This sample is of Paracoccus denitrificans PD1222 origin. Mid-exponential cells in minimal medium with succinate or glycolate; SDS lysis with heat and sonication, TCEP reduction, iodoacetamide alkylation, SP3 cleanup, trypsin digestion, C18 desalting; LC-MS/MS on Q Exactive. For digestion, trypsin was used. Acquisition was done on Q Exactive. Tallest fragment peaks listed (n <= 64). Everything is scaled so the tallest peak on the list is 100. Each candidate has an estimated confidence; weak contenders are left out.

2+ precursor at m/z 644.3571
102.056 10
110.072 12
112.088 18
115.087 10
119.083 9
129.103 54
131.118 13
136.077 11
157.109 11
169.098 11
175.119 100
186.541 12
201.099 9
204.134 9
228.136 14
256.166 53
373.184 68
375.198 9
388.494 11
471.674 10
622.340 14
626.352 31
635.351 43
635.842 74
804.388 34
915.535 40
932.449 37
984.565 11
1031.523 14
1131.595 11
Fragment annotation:
175.119: y_1 +R
375.198: y_3 +AE
915.535: y_9
1131.595: y_11 +TD
373.184: b_3 +RTD
984.565: b_10
157.109: y_1-H2O
635.351: precursor-H2O^2
635.842: precursor-NH3^2
228.136: int GVA
102.056: imm E
112.088: imm R-NH3
Shortlist:
#1 RTDAVLTGVAER: 90%
PTMs: none | Elemental formula: C53H94N18O19 | Precursor mass error: +4.2 ppm | Explained intensity: 54% | Backbone bonds with an ion: 5 of 11 | Protein: DUF2478 domain-containing protein (Pden_0869, A1B0D6) | Protein positions: 15-26 | Taxon: Paracoccus denitrificans | Observed mass: 1286.700 Da